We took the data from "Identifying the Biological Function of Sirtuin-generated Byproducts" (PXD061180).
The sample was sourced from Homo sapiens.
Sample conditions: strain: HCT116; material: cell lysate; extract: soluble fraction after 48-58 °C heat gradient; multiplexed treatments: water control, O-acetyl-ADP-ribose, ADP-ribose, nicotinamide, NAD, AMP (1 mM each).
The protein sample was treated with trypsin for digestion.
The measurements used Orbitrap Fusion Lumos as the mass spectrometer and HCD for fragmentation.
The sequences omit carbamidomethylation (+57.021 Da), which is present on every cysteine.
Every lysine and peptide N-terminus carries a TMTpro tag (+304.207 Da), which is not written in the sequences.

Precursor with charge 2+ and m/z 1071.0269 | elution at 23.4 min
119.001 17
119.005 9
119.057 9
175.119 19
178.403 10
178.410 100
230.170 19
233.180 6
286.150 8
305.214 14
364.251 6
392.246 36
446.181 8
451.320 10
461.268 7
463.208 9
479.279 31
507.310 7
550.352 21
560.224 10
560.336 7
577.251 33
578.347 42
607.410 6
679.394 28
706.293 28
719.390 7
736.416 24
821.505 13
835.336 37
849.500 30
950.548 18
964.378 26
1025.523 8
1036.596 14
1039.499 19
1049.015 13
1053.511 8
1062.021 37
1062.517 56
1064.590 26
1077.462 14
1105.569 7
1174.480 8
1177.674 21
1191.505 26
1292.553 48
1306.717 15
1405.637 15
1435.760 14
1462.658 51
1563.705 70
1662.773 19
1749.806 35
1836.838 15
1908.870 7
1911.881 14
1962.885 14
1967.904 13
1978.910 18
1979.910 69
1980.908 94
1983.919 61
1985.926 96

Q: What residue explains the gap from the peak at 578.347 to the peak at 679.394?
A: Gap: 101.047 | Match: threonine (T) | Residue mass: 101.048

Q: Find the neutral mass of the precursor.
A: Computed: 2140.039 Da. Method: (m/z − 1.00728) × 2.

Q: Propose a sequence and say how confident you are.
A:
1. SSVTGLTNIEEENCQR | 99%

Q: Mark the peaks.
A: 175.119 y1; 463.208 y3; 577.251 y4; 706.293 y5; 835.336 y6; 964.378 y7; 1077.462 y8; 1191.505 y9; 1292.553 y10; 1405.637 y11; 1462.658 y12; 1563.705 y13; 1662.773 y14; 1749.806 y15; 392.246 b1; 479.279 b2; 578.347 b3; 679.394 b4; 736.416 b5; 849.500 b6; 950.548 b7; 1064.590 b8; 1177.674 b9; 1306.717 b10; 1435.760 b11; 286.150 y2-NH3; 446.181 y3-NH3; 560.224 y4-NH3; 1174.480 y9-NH3; 461.268 b2-H2O; 560.336 b3-H2O; 364.251 a1; 550.352 a3; 821.505 a6; 1036.596 a8; 1062.021 p-H2O++; 1062.517 p-NH3++; 305.214 intact tag

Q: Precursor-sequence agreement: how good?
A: That is an error of +0.1 ppm, since the calculated m/z is 1071.0268.

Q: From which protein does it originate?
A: Ras GTPase-activating-like protein IQGAP1 (IQGAP1, P46940), residues 481 to 496.

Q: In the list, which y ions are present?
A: y1, y3, y4, y5, y6, y7, y8, y9, y10, y11, y12, y13, y14 and y15.

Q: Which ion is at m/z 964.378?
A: It is y7 at m/z 964.378: the last 7 residues (EEENCQR), charge 1+.